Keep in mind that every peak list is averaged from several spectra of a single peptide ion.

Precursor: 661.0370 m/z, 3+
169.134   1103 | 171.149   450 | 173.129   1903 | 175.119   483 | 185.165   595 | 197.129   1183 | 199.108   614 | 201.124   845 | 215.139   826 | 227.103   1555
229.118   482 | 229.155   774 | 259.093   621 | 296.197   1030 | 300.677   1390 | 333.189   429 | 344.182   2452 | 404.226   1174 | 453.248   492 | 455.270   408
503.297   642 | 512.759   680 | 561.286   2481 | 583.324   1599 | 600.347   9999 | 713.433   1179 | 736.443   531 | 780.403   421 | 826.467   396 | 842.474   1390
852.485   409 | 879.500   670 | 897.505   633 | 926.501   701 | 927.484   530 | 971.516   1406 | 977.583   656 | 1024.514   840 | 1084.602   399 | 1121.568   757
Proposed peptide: TVNGVILEALEEIPVAGTR
Assignment confidence: near certain
Chemical formula: C87H149N23O29 | Calculated mass: 1980.0892 Da | Share of listed intensity explained: 62% | Residues the ladder does not order: T1-V2, N3-E8, G17-T18
Peaks accounted for: 169.134: int PV-CO, 173.129: a_2, 175.119: y_1, 197.129: int PV, 201.124: b_2, 259.093: int EE, 300.677: y_6^2, 333.189: y_3, 404.226: y_4, 453.248: b_5-H2O, 503.297: y_5, 583.324: y_6-NH3, 600.347: y_6, 713.433: y_7, 826.467: b_8, 842.474: y_8, 879.500: b_9-H2O, 897.505: b_9, 971.516: y_9, 1084.602: y_10

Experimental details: This sample is of Escherichia coli origin. Fragmentation was carried out by HCD.